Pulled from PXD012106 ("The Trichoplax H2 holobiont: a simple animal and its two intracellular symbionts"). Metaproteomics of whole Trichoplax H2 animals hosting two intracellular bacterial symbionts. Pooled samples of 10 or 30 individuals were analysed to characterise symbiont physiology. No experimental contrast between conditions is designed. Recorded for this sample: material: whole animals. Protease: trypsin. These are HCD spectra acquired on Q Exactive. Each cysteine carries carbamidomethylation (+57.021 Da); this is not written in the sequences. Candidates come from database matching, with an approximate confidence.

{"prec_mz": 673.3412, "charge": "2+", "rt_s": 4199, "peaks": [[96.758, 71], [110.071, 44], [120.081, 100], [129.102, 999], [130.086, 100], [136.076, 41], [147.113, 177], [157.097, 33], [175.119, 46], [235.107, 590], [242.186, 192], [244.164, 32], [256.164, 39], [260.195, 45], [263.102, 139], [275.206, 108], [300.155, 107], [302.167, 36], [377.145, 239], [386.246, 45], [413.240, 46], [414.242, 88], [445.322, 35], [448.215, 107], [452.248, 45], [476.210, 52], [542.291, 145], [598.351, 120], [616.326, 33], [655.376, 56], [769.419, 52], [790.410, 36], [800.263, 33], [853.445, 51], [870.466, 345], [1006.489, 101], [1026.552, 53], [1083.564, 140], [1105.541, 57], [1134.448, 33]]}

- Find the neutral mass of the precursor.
  Neutral mass: 1344.668 Da; formula: (m/z − 1.00728) × 2.

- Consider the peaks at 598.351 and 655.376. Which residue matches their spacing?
  Spacing 57.025 -> glycine (G), residue mass 57.021.

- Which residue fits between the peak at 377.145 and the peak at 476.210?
  Delta = 99.065; match: valine (V) (residue mass 99.068).

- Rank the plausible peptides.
  DFGGVTNGPPEKK (99%)

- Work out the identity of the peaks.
  y_1-H2O (129.102), a_2 (235.107), y_8 (870.466), b_4 (377.145), y_1 (147.113), y_11++ (542.291), y_11 (1083.564), b_2 (263.102), y_5 (598.351), y_2 (275.206), a_5 (448.215), y_1-NH3 (130.086), F immonium (120.081), y_6 (655.376), y_10 (1026.552), y_7 (769.419), b_5 (476.210), y_8-NH3 (853.445), internal PPEK (452.248), internal GV (157.097)

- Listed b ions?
  b2, b4 and b5.

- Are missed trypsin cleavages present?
  missed=1; after K12.

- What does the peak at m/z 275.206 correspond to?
  The ion y_2 gives the peak at m/z 275.206; it corresponds to the last 2 residues (KK), charge 1+.